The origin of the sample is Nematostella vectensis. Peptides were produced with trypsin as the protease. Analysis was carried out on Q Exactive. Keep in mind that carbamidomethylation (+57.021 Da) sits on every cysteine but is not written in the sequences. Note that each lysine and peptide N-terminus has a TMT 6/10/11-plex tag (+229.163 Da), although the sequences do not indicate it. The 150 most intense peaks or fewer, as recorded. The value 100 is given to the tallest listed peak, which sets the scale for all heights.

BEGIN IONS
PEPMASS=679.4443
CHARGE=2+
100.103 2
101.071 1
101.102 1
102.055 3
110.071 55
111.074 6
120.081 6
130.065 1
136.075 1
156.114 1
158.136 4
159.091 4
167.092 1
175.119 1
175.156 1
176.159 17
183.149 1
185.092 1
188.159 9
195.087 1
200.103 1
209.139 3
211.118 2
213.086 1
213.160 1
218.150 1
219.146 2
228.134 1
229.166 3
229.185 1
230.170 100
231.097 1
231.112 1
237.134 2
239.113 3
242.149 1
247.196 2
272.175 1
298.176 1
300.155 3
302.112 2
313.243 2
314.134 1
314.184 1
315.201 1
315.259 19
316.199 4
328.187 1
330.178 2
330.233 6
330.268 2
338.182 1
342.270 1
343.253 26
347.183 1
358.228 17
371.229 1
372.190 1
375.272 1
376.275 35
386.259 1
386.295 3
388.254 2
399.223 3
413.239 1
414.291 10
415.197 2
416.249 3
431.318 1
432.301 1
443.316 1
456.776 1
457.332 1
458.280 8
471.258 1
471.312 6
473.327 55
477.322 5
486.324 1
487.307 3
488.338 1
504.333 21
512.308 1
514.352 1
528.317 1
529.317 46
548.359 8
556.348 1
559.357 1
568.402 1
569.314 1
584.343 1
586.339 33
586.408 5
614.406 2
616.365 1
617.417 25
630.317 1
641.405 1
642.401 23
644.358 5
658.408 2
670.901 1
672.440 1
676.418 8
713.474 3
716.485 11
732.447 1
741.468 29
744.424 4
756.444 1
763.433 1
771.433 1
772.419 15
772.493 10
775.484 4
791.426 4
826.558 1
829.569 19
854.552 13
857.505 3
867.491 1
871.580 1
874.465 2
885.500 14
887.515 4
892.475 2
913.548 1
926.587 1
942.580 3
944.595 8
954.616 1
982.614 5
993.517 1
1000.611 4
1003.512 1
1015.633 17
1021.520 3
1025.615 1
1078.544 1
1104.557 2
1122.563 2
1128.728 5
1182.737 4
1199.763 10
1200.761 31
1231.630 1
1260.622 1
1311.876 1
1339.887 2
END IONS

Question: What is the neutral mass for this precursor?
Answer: The calculation (m/z − 1.00728) × 2 returns 1356.874 Da.

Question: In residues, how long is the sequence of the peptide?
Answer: The peptide is 8 residues long.

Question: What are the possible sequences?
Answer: {"IADLVIQK": "high, 99%"}

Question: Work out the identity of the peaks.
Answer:
- 230.17: intact tag
- 529.32: b3
- 376.28: y1
- 741.47: b5
- 343.25: b1
- 617.42: y3
- 642.40: b4
- 504.33: y2
- 829.57: y5
- 315.26: a1
- 1015.63: y7
- 854.55: b6
- 716.49: y4
- 414.29: b2
- 944.60: y6
- 982.61: b7
- 713.47: a5
- 300.16: int ADL
- 487.31: y2-NH3
- 399.22: int ADLV
- 386.30: a2
- 614.41: a4
- 486.32: y2-H2O
- 826.56: a6
- 101.07: Imm-Q
- 328.19: int DLV
- 954.62: a7
- 926.59: y6-H2O

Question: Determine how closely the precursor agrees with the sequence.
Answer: Compared with the calculated m/z (679.4446), the error amounts to -0.4 ppm.